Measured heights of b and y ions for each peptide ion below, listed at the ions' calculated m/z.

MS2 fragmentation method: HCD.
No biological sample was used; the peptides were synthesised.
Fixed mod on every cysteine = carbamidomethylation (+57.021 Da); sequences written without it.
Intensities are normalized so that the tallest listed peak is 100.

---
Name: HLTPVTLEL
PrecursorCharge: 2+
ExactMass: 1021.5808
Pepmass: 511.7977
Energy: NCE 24
MZ: [132.102,251.150,261.145,325.187,381.729,446.250,548.319,649.367,762.451]
i: [100,6,25,9,17,17,25,49,65]
assignment: ["y1","b2","y2","b6²⁺","b7²⁺","b8²⁺","b5","b6","b7"]

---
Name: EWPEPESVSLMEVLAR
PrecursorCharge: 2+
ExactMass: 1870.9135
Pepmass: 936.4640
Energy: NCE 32
MZ: [316.129,665.855,718.392,778.903,831.476,918.508,1104.608,1233.651,1330.703,1459.746,1556.799]
i: [8,70,15,17,6,44,36,9,100,7,30]
assignment: ["b2","y12²⁺","y6","y14²⁺","y7","y8","y10","y11","y12","y13","y14"]

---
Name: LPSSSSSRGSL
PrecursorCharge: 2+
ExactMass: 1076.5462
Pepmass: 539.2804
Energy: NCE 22
MZ: [132.102,211.144,219.134,276.155,298.176,385.208,401.706,432.257,434.212,472.240,473.733,482.738,519.289,559.272,606.321,693.353,780.385,802.405,867.417,946.459,964.469]
i: [1,11,1,1,4,2,1,1,5,2,9,100,2,1,6,7,7,1,24,1,5]
assignment: ["y1","b2","y2","y3","b3","b4","b8²⁺","y4","y9²⁺","b5","b10²⁺","y10²⁺","y5","b6","y6","y7","y8","b8","y9","b10","y10"]